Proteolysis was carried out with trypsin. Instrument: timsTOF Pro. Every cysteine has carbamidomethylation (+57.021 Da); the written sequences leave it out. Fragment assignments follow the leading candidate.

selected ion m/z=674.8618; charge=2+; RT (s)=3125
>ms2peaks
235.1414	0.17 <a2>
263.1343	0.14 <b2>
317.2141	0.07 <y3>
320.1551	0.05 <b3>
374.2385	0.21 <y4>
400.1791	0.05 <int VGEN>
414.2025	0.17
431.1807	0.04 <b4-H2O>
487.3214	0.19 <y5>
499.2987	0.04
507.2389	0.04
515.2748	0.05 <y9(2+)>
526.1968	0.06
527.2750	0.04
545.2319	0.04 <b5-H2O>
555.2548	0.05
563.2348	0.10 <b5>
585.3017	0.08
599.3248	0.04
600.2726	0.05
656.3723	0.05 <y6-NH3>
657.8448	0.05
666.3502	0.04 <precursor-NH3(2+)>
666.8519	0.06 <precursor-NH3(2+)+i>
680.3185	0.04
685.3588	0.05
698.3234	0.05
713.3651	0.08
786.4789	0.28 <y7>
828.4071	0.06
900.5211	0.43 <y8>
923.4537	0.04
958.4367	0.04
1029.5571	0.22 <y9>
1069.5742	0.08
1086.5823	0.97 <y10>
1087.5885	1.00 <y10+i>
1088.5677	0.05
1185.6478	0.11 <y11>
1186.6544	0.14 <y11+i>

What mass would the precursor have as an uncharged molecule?
Take the m/z, subtract 1.00728, multiply what remains by 2, and you get 1347.709 Da.

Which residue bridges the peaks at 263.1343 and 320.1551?
Peak-to-peak difference 57.0208; matches glycine (G), residue mass 57.0215.

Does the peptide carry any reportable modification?
None to report.

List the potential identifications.
#1 YVGENIWLGGIK, 99%

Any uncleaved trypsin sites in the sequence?
None present.